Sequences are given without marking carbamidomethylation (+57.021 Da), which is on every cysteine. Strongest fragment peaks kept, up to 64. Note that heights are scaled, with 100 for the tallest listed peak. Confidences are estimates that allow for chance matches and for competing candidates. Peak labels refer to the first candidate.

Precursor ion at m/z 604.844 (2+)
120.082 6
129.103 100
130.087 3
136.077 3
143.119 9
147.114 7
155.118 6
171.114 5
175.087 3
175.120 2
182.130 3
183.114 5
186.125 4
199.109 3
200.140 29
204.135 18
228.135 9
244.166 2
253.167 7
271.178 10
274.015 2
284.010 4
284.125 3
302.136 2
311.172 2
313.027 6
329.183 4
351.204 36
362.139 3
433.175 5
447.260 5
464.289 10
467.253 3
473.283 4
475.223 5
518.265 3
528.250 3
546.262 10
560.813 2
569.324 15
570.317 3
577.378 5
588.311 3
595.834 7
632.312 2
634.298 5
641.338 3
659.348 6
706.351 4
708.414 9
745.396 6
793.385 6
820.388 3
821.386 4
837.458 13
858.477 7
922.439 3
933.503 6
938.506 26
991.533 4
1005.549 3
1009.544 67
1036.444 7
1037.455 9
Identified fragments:
  147.114 y1 +K
  204.135 y2 +G
  351.204 y3 +F
  464.289 y4 +I
  577.378 y5 +L
  708.414 y6 +M
  837.458 y7 +E
  938.506 y8 +T
  1009.544 y9 +A
  569.324 y10^2 +K
  200.140 b2 +AK
  271.178 b3 +A
  632.312 b6 +TEM
  745.396 b7 +L
  858.477 b8 +I
  1005.549 b9 +F
  129.103 y1-H2O
  130.087 y1-NH3
  186.125 y2-H2O
  447.260 y4-NH3
  991.533 y9-H2O
  560.813 y10-NH3^2
  182.130 b2-H2O
  183.114 b2-NH3
  253.167 b3-H2O
  595.834 prec-H2O^2
  284.125 int ATE-H2O
  302.136 int ATE
  362.139 int TEM
  433.175 int ATEM
  475.223 int TEML
  120.082 Imm-F
Likeliest peptide: AKATEMLIFGK
Probability correct: 99%
Modified residues: none
Calculated monoisotopic mass: 1207.6635 Da
Intensity explained: 75%
Source protein: Enoyl-CoA delta isomerase 2 (ECI2, O75521)
Residues: 294-304
Order not shown by the fragments: none

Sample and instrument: Sample species: Homo sapiens. Fragmented by HCD.